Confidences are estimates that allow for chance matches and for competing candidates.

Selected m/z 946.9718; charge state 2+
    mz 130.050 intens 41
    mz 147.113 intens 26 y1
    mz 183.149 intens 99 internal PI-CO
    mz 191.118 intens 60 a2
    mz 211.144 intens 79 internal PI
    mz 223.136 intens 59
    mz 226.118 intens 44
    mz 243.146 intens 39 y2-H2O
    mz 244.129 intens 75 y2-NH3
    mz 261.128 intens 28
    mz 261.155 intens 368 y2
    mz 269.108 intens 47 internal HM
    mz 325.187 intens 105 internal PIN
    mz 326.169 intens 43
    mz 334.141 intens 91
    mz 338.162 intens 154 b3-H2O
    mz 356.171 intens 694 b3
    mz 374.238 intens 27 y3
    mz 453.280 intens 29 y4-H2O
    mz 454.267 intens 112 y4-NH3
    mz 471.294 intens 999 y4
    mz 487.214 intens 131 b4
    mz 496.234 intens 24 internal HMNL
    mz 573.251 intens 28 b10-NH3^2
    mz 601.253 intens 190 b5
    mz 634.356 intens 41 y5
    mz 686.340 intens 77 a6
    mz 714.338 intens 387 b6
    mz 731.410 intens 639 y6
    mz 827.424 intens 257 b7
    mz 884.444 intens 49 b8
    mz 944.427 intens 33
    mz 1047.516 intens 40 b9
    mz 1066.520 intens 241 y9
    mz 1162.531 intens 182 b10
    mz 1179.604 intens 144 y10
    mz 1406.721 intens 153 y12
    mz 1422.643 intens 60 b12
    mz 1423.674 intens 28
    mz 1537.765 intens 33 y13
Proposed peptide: AFHMNLIGYDPYPINK [0.99]
Modified residues: none | Elemental formula: C89H129N21O23S | Share of listed intensity explained: 94% | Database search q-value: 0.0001 | Source protein: 2-hydroxyacid dehydrogenase (NVIE_016370, A0A060HH33) | Protein positions: 166-181 | Protein's organism: Nitrososphaera viennensis

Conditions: Material from Nitrososphaera viennensis EN76 was analysed. The study examines how the soil ammonia-oxidizing archaeon Nitrososphaera viennensis responds to copper limitation induced by the chelator TETA. Transcriptomics compared copper-limited and copper-replete cultures. Proteomics covered only two copper-limited cultures harvested on day 13, with no control proteomes. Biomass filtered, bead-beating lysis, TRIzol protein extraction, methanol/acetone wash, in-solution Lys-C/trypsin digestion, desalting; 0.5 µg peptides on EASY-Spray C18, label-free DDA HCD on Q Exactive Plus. The enzyme used for digestion was trypsin. MS used: Q Exactive Plus. The peak lists were processed by MaxQuant, which moves fragments of known charge to their 1+ m/z.